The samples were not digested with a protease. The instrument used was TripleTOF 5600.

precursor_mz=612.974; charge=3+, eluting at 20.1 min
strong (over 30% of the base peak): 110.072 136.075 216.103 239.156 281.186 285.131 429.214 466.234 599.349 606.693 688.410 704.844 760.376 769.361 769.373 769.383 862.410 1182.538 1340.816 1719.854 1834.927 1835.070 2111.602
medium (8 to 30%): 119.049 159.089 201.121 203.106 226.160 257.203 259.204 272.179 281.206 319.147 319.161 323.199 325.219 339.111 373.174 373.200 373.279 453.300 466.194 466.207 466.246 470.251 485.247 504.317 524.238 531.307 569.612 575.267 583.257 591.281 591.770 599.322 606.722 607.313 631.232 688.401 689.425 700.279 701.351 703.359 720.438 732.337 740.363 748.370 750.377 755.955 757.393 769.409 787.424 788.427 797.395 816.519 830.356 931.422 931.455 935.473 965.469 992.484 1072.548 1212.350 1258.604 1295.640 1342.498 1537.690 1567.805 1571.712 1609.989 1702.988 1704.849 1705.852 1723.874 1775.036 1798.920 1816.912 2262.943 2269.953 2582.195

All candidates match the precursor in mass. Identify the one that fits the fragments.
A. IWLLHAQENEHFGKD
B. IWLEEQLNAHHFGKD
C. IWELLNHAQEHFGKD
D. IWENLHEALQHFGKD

Option C, IWELLNHAQEHFGKD.

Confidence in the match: 0.99
Peak identities: 862.410 y14^2+, 110.072 H immonium, 429.214 b3, 760.376 y13-H2O^2+, 769.373 y13^2+, 704.844 y12^2+, 1182.538 y10, 466.234 y4, 1537.690 y13, 272.179 a2, 1705.852 y14-H2O, 1723.874 y14, 769.409 b6, 159.089 W immonium, 1295.640 y11, 931.422 y8, 732.337 y6, 470.251 internal HFGK, 466.207 y8^2+, 607.313 precursor-NH3^3+, 583.257 y10-NH3^2+, 591.770 y10^2+, 319.161 y3